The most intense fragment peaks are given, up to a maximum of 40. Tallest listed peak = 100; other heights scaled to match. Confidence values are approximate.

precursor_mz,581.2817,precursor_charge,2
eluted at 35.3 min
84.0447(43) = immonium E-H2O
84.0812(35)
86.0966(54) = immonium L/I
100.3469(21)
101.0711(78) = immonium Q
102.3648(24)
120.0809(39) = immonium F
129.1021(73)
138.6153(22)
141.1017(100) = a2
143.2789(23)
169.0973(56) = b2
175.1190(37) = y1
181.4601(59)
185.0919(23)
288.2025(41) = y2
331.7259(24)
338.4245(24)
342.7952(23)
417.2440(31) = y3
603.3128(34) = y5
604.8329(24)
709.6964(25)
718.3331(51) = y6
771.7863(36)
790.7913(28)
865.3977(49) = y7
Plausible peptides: {"PAQFDADELR": "99%"}
Modified residues: none
Molecular formula: C50H76N14O18
Monoisotopic mass: 1160.5462 Da
Precursor error: +2.3 ppm
Explained intensity: 57%
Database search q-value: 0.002
Measured neutral mass: 1160.549 Da
Order not fixed by the main ion series: P1-A2, A6-D7

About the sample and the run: The sample material stems from Mus musculus. Enzymatic digestion was performed using trypsin. Mass spectrometer used: Q Exactive.